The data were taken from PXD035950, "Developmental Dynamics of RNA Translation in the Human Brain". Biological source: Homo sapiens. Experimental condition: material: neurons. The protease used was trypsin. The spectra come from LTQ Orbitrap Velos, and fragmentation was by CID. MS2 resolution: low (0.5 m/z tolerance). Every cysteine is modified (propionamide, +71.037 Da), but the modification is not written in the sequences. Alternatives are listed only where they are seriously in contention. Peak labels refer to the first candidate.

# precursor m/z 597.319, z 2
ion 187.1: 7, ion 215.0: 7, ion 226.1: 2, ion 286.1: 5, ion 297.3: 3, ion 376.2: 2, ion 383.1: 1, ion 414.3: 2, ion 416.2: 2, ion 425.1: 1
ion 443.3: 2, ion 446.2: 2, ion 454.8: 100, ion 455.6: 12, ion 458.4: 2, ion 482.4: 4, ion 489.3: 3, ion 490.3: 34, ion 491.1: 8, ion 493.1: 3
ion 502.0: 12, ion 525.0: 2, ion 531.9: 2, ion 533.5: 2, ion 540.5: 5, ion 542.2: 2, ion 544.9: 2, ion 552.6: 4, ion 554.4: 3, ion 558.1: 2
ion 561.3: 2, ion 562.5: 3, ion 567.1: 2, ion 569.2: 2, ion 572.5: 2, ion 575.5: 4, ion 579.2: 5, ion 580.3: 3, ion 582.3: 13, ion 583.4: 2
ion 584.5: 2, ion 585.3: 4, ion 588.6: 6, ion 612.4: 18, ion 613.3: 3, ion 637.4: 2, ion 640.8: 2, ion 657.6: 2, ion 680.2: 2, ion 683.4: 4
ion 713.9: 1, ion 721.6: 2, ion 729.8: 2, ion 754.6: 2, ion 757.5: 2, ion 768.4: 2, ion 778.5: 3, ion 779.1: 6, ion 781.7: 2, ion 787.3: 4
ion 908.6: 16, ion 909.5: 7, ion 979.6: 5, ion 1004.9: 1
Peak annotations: 416.2: y3 | 612.4: y5 | 683.4: y6 | 908.6: y8 | 454.8: y8^2 | 979.6: y9 | 490.3: y9^2 | 215.0: b2 | 286.1: b3 | 582.3: b6 | 778.5: b8 | 187.1: a2 | 554.4: a6 | 583.4: b6 M+1 | 613.3: y5 M+1 | 909.5: y8 M+1
Top hit: DVAPQAPVHFL, probability 0.99
Modifications: none
Elemental formula: C56H84N14O15
Calculated mass: 1192.6241 Da
Matched intensity: 61%
Bonds covered: 5 of 10
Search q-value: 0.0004
Residues the ladder does not order: D1-V2, P4-Q5, P7-V8, H9-L11